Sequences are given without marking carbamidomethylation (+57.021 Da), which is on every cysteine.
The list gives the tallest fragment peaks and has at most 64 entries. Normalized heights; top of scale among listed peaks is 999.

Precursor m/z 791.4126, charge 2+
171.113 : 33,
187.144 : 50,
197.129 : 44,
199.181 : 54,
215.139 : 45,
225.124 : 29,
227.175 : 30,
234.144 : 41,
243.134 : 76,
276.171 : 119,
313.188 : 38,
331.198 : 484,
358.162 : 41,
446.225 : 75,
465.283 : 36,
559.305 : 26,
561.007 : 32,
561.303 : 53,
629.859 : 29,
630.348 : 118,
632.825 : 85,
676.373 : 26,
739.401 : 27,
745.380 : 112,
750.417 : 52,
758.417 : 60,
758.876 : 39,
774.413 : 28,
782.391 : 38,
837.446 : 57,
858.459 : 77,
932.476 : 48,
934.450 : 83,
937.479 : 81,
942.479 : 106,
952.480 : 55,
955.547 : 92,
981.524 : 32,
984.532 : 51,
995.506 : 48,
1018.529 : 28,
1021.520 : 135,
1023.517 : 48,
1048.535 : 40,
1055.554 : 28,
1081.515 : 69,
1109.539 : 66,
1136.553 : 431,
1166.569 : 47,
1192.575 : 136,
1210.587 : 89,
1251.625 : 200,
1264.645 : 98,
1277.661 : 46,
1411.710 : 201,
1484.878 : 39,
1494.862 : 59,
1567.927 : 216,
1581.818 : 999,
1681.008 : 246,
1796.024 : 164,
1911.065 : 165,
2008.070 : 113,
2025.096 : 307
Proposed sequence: GIFKDYIDALDPSK
Posterior probability: 0.99
Elemental formula: C73H112N16O23 | Share of listed intensity explained: 51% | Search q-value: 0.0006 | Protein's organism: Flavobacterium johnsoniae | Residues whose order the peaks leave open: G1-I2, S13-K14
Assignments: 1581.82 is precursor; 331.20 is y(3); 1136.55 is y(10); 1411.71 is y(12); 1251.63 is b(11); 1021.52 is y(9); 630.35 is y(6); 745.38 is y(7); 1264.65 is y(11); 632.83 is y(11) 2+; 858.46 is y(8); 446.23 is y(4); 837.45 is b(7); 952.48 is b(8); 561.30 is b(5); 1023.52 is b(9); 234.14 is y(2); 313.19 is y(3)-H2O; 171.11 is b(2); 559.31 is y(5)

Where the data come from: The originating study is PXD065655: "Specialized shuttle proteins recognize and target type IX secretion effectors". Organism(s): Flavobacterium johnsoniae. Conditions of this sample: strain: CJ1827 (streptomycin-resistant derivative of ATCC 17061); material: cell lysate; medium: Casitone Yeast Extract (CYE); extract: anti-GFP co-immunoprecipitation after DSSO cross-linking. Proteolytic enzyme: trypsin. Instrument: Q Exactive Plus. The software merged each recognised isotope cluster into one peak at charge 1.